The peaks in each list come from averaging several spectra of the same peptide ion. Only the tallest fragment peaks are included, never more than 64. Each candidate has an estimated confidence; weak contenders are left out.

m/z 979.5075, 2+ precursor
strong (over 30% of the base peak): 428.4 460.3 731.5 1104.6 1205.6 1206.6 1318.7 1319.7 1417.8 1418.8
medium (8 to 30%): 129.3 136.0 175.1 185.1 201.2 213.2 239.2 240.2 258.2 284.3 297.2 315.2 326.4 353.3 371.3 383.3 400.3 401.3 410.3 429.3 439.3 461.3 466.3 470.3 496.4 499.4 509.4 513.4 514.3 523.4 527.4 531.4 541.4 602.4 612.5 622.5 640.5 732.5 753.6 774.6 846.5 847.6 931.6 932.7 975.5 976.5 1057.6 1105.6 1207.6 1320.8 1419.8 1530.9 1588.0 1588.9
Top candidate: LGLSGIVITEEDEAAPTSR (very high, 99%)
Modifications: none; Monoisotopic mass: 1957.0004 Da; Matched intensity: 74%; Backbone bonds with an ion: 14 of 18; Residues the ladder does not order: L1-L3, P16-S18
Fragment matches: 1205.6 is y11 | 1417.8 is y13 | 1318.7 is y12 | 1418.8 is y13 isotope | 1319.7 is y12 isotope | 460.3 is y4 | 1206.6 is y11 isotope | 428.4 is b5 | 731.5 is y7 | 1104.6 is y10 | 513.4 is a6 or y5-18 | 975.5 is y9 | 1105.6 is y10 isotope | 541.4 is b6 | 400.3 is a5 | 640.5 is b7 | 531.4 is y5 | 602.4 is y6 | 846.5 is y8 | 429.3 is b5 isotope | 410.3 is b5-18 | 612.5 is a7 | 622.5 is b7-18 | 732.5 is y7 isotope | 847.6 is y8 isotope | 353.3 is b4-18 | 461.3 is y4 isotope | 976.5 is y9 isotope | 753.6 is b8 | 1588.9 is y15 isotope | 1588.0 is y15 | 1530.9 is y14 | 371.3 is b4 | 284.3 is b3 | 523.4 is b6-18 | 175.1 is y1

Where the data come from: Derived from Zea mays. The spectra were recorded with HCD fragmentation. Fragment m/z values are accurate only to about 0.5.